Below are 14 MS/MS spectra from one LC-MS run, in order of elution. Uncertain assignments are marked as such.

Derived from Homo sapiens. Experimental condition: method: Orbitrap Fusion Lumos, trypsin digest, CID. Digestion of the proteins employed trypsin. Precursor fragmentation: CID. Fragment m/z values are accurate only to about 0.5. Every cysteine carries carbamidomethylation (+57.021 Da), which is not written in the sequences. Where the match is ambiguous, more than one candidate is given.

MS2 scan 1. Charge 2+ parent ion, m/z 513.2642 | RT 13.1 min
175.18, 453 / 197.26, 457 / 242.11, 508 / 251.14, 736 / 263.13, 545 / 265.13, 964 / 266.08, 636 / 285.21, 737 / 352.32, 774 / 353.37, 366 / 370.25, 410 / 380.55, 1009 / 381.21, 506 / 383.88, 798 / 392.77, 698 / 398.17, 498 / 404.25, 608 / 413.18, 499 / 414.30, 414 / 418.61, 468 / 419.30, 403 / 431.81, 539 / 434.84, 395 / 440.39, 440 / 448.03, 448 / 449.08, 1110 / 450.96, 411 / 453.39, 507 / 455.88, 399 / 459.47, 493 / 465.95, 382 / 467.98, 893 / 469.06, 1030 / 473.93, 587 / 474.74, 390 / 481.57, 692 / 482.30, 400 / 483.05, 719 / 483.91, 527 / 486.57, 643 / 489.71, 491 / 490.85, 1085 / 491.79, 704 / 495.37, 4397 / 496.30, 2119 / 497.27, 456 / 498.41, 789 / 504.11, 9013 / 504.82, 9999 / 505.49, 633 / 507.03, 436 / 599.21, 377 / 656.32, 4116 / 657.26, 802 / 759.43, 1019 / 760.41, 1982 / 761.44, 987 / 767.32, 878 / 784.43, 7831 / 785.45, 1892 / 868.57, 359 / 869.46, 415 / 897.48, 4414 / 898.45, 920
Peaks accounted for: 175.18 [y1 +R], 498.41 [y3 +CY], 599.21 [y4 +T], 656.32 [y5 +G], 784.43 [y6 +Q], 897.48 [y7 +I], 242.11 [b2 +KI], 370.25 [b3 +Q], 767.32 [y6-17], 352.32 [b3-18], 504.11 [precursor-18^2+], 657.26 [y5 iso1], 785.45 [y6 iso1], 898.45 [y7 iso1]
Proposed peptide: KIQGTCYR (0.99)
PTMs: only the fixed ones | Elemental formula: C43H72N14O13S | Bond coverage: 6 of 7

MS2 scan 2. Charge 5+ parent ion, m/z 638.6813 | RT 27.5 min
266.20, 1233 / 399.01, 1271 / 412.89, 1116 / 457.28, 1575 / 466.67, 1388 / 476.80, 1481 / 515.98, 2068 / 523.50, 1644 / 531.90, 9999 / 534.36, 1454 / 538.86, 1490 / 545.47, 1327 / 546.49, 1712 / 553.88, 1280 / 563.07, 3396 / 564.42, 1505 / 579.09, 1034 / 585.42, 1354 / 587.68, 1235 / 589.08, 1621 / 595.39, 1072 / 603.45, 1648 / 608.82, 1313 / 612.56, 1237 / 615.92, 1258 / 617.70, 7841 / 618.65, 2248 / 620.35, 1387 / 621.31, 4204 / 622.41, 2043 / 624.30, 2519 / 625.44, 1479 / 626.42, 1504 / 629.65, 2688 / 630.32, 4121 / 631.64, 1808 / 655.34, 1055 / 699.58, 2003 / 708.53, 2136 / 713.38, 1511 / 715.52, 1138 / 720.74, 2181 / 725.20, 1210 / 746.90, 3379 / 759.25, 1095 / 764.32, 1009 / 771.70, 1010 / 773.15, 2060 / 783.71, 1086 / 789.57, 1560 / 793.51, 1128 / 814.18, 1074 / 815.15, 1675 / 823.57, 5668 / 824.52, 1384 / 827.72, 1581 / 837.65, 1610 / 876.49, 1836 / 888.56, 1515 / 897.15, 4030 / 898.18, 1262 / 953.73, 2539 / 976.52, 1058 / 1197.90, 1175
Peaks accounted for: 563.07 [y9^2+], 699.58 [y11^2+ +LC], 773.15 [y12^2+ +F], 837.65 [y13^2+ +E], 708.53 [y17^3+], 746.90 [y18^3+ +N(deam)], 789.57 [y19^3+ +Q], 412.89 [b6^2+], 476.80 [b7^2+ +Q], 534.36 [b8^2+ +N(deam)], 715.52 [b11^2+ +CSD], 823.57 [b13^2+ +SE], 897.15 [b14^2+ +F], 266.20 [a2], 953.73 [b15^2+ or b23^3+]
Proposed peptide: RHQCQNQN(deam)CSDSEFLCVNDRPPDRR (0.70) or RHQCQN(deam)QNCSDSEFLCVNDRPPDRR (0.10) or RHQCQNQ(deam)NCSDSEFLCVNDRPPDRR (0.05)

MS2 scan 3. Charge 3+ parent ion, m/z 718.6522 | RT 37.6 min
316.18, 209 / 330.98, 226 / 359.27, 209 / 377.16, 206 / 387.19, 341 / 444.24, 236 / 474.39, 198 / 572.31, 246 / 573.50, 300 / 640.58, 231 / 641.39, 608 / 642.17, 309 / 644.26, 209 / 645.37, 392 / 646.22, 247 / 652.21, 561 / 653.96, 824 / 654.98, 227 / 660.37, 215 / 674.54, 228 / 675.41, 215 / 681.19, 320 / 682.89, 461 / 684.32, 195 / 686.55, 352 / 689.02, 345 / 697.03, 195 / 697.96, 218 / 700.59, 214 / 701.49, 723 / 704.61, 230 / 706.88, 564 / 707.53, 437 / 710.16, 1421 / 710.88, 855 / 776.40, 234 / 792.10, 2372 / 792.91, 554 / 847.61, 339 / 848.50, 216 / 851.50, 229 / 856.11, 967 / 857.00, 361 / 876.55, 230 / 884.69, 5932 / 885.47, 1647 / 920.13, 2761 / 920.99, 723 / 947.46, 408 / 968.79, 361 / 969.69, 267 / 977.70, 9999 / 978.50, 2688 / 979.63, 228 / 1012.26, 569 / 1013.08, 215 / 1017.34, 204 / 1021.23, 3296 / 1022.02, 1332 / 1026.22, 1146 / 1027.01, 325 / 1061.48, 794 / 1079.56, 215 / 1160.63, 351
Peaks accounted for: 660.37 [y6], 947.46 [y9 +GDD], 653.96 [y12^2+ +CQA], 710.16 [y13^2+ +L], 792.10 [y14^2+ +Y], 856.11 [y15^2+ +Q], 884.69 [y16^2+ +G], 920.13 [y17^2+ +A], 977.70 [y18^2+ +D], 1021.23 [y19^2+ +S], 316.18 [b3 +LSD], 387.19 [b4 +A], 444.24 [b5 +G], 572.31 [b6 +Q]
Proposed peptide: LSDAGQYLCQAGDDSNSN(-nh3)KK (0.35) or LSDAGQYLCQAGDDSN(-nh3)SNKK (0.35)

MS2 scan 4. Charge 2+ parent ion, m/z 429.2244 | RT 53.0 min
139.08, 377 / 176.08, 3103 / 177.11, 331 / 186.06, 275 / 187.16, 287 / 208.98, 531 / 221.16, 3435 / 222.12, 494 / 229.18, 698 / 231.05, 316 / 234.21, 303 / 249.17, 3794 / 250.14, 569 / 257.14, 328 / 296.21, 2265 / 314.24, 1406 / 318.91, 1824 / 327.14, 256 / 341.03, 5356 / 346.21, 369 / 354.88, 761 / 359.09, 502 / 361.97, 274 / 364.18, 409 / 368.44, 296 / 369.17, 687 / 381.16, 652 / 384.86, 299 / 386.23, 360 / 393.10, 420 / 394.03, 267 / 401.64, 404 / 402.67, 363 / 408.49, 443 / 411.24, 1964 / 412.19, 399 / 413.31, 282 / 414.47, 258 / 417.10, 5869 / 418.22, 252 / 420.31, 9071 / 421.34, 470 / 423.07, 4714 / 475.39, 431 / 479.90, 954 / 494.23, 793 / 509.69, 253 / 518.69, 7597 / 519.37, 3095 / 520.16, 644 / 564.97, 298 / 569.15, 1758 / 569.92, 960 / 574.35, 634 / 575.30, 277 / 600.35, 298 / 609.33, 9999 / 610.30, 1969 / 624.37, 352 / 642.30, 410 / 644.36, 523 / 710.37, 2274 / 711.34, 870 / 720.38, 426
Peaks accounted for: 234.21 [y2 +SK], 381.16 [y3 +F], 494.23 [y4 +L], 609.33 [y5 +D], 710.37 [y6 +T], 249.17 [b2 +FT], 624.37 [b5 +DLF], 711.34 [b6 +S], 296.21 [y5-18^2+], 231.05 [b2-18], 346.21 [b3-18], 221.16 [a2], 420.31 [precursor-18^2+], 610.30 [y5 iso1]
Proposed peptide: FTDLFSK (0.99)
PTMs: none | Elemental formula: C41H60N8O12 | Bond coverage: 6 of 6

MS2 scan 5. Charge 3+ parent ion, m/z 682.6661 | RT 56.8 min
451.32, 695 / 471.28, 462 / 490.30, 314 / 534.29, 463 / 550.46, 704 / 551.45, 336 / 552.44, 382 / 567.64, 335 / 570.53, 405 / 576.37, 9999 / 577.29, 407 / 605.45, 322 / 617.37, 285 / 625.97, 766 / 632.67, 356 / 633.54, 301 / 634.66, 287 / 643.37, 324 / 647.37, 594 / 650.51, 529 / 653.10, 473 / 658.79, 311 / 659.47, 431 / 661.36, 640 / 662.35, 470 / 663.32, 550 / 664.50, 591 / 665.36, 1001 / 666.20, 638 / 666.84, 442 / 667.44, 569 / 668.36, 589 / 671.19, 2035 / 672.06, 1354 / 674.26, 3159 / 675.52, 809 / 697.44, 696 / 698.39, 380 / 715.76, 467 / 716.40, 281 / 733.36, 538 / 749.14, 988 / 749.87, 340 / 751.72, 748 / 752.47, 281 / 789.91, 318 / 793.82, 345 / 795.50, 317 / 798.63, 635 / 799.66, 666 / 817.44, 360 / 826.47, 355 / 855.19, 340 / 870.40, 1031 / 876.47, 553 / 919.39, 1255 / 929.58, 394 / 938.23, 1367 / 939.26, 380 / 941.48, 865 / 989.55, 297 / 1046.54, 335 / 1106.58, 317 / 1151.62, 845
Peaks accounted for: 451.32 [y3 +LYR], 550.46 [y4 +V], 697.44 [y5 +F], 938.23 [y15^2+], 664.50 [b5], 675.52 [b11^2+], 749.14 [b12^2+ +F], 551.45 [y4 iso1], 698.39 [y5 iso1]
Proposed peptide: (carb)-KYNSQNQSNNQFVLYR (0.80)

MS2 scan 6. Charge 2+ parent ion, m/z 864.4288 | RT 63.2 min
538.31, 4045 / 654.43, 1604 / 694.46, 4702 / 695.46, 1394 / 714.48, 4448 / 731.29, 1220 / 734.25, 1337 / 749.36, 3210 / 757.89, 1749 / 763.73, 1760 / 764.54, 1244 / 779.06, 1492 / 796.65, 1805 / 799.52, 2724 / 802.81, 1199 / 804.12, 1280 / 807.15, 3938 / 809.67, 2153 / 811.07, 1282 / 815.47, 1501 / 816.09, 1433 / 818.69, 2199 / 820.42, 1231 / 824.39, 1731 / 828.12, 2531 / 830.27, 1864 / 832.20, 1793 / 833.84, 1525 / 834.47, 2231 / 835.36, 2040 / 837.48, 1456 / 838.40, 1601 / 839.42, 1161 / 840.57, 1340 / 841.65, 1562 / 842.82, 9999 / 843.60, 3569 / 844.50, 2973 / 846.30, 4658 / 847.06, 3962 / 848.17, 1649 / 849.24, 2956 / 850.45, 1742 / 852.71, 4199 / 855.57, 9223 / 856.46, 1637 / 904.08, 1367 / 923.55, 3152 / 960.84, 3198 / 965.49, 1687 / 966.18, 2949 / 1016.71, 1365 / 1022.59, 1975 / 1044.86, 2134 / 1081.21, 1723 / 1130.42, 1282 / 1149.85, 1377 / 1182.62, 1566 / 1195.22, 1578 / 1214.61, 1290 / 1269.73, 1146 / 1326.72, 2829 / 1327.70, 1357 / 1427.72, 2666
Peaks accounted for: 538.31 [y4], 694.46 [y6 +GV], 923.55 [y8 +ND], 1022.59 [y9 +V], 1182.62 [y10 +C], 1269.73 [y11 +S], 1326.72 [y12 +G], 1427.72 [y13 +T], 714.48 [y13^2+], 799.52 [y15^2+ +AV], 855.57 [precursor-18^2+], 695.46 [y6 iso1]
Proposed peptide: (carb)-SAVTGSCVNDGVHIIR (0.70)

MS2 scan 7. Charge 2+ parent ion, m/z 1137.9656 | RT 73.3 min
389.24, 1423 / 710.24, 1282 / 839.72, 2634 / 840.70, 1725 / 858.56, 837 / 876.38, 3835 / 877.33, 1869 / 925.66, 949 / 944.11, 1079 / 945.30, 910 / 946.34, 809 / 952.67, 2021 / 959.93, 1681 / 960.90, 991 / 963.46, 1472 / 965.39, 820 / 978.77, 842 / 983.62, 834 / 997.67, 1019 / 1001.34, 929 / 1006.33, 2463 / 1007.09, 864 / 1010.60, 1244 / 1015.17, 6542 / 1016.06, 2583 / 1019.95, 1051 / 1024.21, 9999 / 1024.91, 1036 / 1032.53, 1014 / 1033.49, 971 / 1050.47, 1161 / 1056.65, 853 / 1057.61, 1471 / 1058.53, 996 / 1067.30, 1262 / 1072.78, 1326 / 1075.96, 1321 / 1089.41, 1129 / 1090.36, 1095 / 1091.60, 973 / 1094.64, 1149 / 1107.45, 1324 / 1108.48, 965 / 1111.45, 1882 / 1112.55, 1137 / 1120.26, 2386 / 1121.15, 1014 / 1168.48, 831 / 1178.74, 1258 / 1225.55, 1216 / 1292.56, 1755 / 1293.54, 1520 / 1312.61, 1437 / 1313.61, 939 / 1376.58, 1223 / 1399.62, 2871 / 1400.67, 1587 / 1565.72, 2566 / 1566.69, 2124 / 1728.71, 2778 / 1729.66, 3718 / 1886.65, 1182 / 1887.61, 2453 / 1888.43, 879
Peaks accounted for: 389.24 [y3 +CPI], 710.24 [y6 +YSA], 983.62 [y8 +CL], 1111.45 [y9 +Q], 1168.48 [y10 +G], 1225.55 [y11 +G], 1312.61 [y12 +S], 1399.62 [y13 +S], 1094.64 [y19^2+], 876.38 [b7], 963.46 [b8 +S], 1050.47 [b9 +S], 1107.45 [b10 +G], 1292.56 [b12 +GQ], 1565.72 [b14 +CL], 1728.71 [b15 +Y], 1886.65 [b17 +SA], 944.11 [b17^2+], 1024.21 [b18^2+ +C], 1089.41 [b10-18], 1015.17 [b18-18^2+], 877.33 [b7 iso1], 1108.48 [b10 iso1], 1112.55 [y9 iso1], 1293.54 [b12 iso1], 1313.61 [y12 iso1], 1400.67 [y13 iso1], 1566.69 [b14 iso1]
Proposed peptide: SDHYNCVSSGGQCLYSACPI (0.99)
PTMs: only the fixed ones | Elemental formula: C93H139N27O34S3 | Bond coverage: 11 of 19

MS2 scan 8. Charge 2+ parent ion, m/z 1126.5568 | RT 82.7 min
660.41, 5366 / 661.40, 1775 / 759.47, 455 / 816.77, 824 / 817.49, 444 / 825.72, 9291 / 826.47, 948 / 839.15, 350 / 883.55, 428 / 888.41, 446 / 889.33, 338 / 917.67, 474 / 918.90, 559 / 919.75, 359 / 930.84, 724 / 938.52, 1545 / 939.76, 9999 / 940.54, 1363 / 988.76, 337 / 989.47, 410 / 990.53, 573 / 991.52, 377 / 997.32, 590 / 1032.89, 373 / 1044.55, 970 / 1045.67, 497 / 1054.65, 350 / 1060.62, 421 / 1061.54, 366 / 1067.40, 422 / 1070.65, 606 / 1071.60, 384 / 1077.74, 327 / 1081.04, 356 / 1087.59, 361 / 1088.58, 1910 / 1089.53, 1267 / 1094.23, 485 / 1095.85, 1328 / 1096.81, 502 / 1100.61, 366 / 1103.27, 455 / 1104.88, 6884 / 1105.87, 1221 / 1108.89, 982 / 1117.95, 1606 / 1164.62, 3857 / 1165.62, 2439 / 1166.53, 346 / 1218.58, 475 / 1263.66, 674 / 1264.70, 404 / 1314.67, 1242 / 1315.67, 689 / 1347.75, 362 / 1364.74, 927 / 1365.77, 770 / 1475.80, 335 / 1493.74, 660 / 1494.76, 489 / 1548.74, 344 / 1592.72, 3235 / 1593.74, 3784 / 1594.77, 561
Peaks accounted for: 660.41 [y6], 938.52 [y8 +YN(deam)], 1164.62 [y10 +PE], 1263.66 [y11 +V], 1364.74 [y12 +T], 1493.74 [y13 +E], 825.72 [y14^2+ +R], 939.76 [y16^2+ +LD], 759.47 [b7], 888.41 [b8 +E], 989.47 [b9 +T], 1088.58 [b10 +V], 1314.67 [b12 +PE], 1592.72 [b14 +YN(deam)], 1347.75 [y12-17], 1475.80 [y13-18], 1070.65 [b10-18], 661.40 [y6 iso1], 1089.53 [b10 iso1], 1165.62 [y10 iso1], 1264.70 [y11 iso1], 1315.67 [b12 iso1], 1365.77 [y12 iso1], 1494.76 [y13 iso1], 1593.74 [b14 iso1]
Proposed peptide: TSADLDRETVPEYN(deam)LSITAR (0.98)
PTMs: deamidation on N14 | Elemental formula: C95H154N26O37 | Bond coverage: 8 of 19

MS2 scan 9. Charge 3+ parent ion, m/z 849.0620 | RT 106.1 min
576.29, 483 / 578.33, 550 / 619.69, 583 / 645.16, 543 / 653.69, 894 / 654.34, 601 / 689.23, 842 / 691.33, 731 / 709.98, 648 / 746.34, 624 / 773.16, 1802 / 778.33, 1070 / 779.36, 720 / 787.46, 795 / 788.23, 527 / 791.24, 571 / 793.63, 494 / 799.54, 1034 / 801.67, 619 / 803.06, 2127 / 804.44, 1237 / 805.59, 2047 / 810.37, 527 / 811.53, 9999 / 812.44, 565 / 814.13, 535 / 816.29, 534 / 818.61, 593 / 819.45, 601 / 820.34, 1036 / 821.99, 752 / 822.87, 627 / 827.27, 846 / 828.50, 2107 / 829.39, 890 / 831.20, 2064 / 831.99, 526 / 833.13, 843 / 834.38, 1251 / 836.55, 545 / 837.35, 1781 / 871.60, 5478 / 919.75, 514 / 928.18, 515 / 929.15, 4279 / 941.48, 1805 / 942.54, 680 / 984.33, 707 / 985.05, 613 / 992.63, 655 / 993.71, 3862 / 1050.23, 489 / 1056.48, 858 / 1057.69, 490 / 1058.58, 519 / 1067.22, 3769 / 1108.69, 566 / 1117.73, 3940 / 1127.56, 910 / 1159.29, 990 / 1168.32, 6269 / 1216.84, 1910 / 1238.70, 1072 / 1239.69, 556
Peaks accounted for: 578.33 [y5], 691.33 [y6 +L], 778.33 [y7 +S], 941.48 [y8 +Y], 1056.48 [y9 +N(deam)], 1127.56 [y10 +A], 871.60 [y15^2+], 929.15 [y16^2+ +N(deam)], 993.71 [y17^2+ +E], 1067.22 [y18^2+ +F], 1117.73 [y19^2+ +T], 1168.32 [y20^2+ +T], 1216.84 [y21^2+ +P], 811.53 [y21^3+], 689.23 [b6], 804.44 [b7 +N(deam)], 709.98 [b12^2+], 803.06 [b14^2+ +AN(deam)], 928.18 [b16^2+ +YS], 1050.23 [b18^2+ +LM], 942.54 [y8 iso1]
Proposed peptide: IPTTFEN(deam)GRCIQAN(deam)YSLMENGK (0.95)
PTMs: deamidation on N7 and deamidation on N14 | Elemental formula: C108H169N29O38S2 | Bond coverage: 14 of 21

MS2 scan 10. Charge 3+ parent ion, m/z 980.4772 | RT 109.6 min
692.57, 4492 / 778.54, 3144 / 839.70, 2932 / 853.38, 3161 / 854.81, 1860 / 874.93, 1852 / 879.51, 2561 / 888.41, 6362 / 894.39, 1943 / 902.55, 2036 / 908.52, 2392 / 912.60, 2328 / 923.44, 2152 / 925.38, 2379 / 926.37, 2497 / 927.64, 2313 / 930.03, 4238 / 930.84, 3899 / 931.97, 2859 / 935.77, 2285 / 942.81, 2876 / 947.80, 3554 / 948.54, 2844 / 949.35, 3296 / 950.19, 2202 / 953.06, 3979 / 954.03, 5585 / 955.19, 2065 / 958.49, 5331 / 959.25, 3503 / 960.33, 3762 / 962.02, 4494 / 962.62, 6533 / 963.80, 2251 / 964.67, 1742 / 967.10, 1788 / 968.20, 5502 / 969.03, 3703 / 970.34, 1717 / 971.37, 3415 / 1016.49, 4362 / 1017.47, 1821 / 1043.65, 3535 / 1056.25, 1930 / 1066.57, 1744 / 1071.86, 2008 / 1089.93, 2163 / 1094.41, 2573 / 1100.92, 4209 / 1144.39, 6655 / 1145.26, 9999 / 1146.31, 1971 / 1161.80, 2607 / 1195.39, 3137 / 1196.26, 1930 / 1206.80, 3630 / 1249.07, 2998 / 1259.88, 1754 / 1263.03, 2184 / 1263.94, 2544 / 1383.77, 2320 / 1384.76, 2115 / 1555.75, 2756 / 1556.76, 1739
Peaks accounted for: 853.38 [y7], 1016.49 [y8 +Y], 1555.75 [y13], 778.54 [y13^2+], 1206.80 [y20^2+], 1263.03 [y21^2+ +I], 888.41 [y22^3+ +H], 970.34 [b8], 1383.77 [b11 +HLY], 692.57 [b11^2+], 854.81 [b14^2+ +PID], 912.60 [b15^2+ +D], 962.02 [b16^2+ +V], 1043.65 [b17^2+ +Y], 1094.41 [b18^2+ +T], 1017.47 [y8 iso1], 1384.76 [b11 iso1], 1556.76 [y13 iso1]
Proposed peptide: LYHITDQVHLYPIDDVYTGM(ox)CLQK picked at isotope +1 (0.90)
PTMs: oxidation on M20 | Elemental formula: C132H200N32O40S2 | Bond coverage: 10 of 23

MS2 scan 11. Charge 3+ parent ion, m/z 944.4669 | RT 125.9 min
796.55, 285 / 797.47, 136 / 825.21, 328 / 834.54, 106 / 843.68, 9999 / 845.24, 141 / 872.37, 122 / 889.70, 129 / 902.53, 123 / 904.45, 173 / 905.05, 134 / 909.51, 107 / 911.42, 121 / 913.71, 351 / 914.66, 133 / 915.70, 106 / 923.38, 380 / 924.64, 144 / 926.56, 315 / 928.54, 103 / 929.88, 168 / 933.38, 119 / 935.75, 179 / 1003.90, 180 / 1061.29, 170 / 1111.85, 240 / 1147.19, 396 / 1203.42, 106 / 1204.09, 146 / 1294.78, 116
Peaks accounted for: 796.55 [y14^2+], 825.21 [y15^2+ +G], 1111.85 [y20^2+], 1147.19 [y21^2+ +A]
Proposed peptide: VVQVLATDLDEGPN(deam)GEIIYSFGSHNR (0.70) or VVQVLATDLDEGPNGEIIYSFGSHN(deam)R (0.15)

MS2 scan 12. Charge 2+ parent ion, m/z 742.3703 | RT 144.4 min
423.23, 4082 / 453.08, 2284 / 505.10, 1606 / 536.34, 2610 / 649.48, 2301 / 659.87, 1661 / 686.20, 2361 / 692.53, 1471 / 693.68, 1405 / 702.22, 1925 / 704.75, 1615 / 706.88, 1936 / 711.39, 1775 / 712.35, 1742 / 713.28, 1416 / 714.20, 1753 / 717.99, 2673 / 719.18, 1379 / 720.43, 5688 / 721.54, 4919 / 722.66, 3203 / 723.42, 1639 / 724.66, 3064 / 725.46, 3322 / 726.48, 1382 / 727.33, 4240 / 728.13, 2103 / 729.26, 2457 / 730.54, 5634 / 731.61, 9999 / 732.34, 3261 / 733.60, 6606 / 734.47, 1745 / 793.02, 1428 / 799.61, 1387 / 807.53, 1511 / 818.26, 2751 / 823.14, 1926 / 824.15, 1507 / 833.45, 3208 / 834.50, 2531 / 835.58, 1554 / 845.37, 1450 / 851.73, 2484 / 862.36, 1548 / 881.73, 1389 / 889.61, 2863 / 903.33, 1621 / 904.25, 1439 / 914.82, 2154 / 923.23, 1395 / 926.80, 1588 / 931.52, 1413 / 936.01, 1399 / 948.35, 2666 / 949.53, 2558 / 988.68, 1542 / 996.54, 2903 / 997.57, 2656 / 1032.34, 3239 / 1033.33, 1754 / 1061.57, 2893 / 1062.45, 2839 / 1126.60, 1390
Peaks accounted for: 423.23 [y3 +FEK], 536.34 [y4 +I], 649.48 [y5 +L], 720.43 [y6 +A], 833.45 [y7 +L], 996.54 [y8 +Y], 948.35 [b8], 1061.57 [b9 +I], 733.60 [precursor-18^2+]
Proposed peptide: NN(deam)EEYLALIFEK (0.55) or N(deam)NEEYLALIFEK (0.30)

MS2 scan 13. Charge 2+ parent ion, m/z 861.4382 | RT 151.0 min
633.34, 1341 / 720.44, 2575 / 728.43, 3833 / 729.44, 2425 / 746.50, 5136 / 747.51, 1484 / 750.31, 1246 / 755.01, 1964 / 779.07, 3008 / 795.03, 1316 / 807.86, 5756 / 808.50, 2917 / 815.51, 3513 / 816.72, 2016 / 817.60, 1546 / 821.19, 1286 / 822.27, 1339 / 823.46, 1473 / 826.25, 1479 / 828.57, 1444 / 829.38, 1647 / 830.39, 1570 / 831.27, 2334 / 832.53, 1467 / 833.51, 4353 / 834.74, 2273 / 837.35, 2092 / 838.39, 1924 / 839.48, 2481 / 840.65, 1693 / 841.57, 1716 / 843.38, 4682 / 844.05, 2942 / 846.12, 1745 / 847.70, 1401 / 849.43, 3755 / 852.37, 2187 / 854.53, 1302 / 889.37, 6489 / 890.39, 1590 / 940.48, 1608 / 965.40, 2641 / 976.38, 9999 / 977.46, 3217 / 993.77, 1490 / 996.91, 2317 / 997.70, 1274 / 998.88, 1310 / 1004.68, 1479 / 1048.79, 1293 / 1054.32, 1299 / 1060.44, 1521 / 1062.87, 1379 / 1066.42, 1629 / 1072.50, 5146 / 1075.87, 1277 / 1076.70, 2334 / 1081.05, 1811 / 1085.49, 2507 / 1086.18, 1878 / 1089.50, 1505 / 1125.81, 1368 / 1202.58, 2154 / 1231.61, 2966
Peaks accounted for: 889.37 [y8], 976.38 [y9 +S], 1089.50 [y10 +L], 1202.58 [y11 +L], 633.34 [b6], 746.50 [b7 +L], 833.51 [b8 +S], 728.43 [b7-18], 815.51 [b8-18], 852.37 [precursor-18^2+], 747.51 [b7 iso1], 890.39 [y8 iso1], 977.46 [y9 iso1]
Proposed peptide: YTIAALLSPYSYSTTA (0.60)

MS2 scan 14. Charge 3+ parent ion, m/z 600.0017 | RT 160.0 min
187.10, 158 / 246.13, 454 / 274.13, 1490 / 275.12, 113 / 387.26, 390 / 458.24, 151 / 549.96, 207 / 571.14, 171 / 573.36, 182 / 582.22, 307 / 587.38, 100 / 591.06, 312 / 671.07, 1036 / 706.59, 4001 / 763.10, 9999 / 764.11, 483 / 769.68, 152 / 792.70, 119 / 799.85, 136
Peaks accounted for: 549.96 [y9^2+], 671.07 [y11^2+ +EL], 706.59 [y12^2+ +A], 763.10 [y13^2+ +L], 274.13 [b2 +SW], 387.26 [b3 +L], 458.24 [b4 +A], 246.13 [a2]
Proposed peptide: SWLAELQ(deam)QWLKPGLK (0.45) or SWLAELQQ(deam)WLKPGLK (0.40)